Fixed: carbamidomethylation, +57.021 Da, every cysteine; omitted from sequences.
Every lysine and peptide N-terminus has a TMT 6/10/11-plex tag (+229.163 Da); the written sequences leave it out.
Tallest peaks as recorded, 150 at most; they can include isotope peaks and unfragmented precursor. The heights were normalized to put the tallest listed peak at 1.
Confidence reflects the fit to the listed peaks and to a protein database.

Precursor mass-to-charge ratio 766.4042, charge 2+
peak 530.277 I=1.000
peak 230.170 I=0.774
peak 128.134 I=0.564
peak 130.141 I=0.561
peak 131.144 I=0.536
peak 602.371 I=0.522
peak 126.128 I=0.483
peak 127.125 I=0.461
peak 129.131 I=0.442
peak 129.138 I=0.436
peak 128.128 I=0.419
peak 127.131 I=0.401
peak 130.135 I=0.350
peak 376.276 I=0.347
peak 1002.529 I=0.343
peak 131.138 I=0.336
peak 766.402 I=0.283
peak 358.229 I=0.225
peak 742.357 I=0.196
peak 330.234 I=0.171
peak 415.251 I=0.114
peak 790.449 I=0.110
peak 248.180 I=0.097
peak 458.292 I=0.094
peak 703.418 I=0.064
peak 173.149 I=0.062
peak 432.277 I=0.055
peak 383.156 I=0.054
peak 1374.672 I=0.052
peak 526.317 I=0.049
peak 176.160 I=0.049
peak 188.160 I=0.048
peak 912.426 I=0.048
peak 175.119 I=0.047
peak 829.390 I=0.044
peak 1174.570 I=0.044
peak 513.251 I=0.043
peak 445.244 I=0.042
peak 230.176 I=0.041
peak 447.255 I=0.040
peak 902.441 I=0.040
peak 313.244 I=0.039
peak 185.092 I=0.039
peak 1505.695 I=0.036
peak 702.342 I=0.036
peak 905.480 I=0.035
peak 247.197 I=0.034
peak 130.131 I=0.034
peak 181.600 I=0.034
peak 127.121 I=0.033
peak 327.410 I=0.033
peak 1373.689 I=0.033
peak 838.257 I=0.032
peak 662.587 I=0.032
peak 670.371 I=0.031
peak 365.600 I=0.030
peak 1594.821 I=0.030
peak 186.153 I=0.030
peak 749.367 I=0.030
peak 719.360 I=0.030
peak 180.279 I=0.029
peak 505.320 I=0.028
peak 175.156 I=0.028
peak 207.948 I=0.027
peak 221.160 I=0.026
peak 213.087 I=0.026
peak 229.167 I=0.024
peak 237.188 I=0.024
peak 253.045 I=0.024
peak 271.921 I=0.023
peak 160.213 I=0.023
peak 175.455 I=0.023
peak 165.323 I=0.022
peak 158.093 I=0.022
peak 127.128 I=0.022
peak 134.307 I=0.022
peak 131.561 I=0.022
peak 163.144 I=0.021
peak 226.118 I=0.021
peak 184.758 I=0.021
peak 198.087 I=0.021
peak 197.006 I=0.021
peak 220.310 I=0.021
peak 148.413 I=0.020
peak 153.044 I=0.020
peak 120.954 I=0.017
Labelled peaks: 376.276 = y(1) +K | 505.320 = y(2) +E | 602.371 = y(3) +P | 703.418 = y(4) +T | 790.449 = y(5) +S | 905.480 = y(6) +D | 1002.529 = y(7) +P | 1174.570 = y(9) +GD | 358.229 = b(1) +Q | 415.251 = b(2) +G | 530.277 = b(3) +D | 742.357 = b(5) +PD | 829.390 = b(6) +S | 513.251 = b(3)-17 | 912.426 = b(7)-18 | 330.234 = a(1) | 766.402 = p(2+) | 185.092 = internal-DP-28 | 213.087 = internal-DP | 230.170 = whole tag | 126.128 = tag reporter | 127.121 = tag reporter | 127.125 = tag reporter | 127.128 = tag reporter | 127.131 = tag reporter | 128.128 = tag reporter | 128.134 = tag reporter | 129.131 = tag reporter | 129.138 = tag reporter | 130.131 = tag reporter | 130.135 = tag reporter | 130.141 = tag reporter | 131.138 = tag reporter | 131.144 = tag reporter
Peptide: QGDPDSTPEK
Confidence: 0.99
Modified residues: only the fixed ones | Precursor error: +0.5 ppm | Bond coverage: 9 of 9 | Protein match: DnaJ homolog subfamily C member 12 (Dnajc12, Q925T0) | Location: 137-146 | Neutral mass: 1530.794 Da

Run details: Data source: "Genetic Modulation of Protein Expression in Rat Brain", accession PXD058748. This one is from Rattus norvegicus. Conditions of this sample: material: whole brain. Cleavage enzyme: trypsin. Acquired on Orbitrap Fusion with HCD.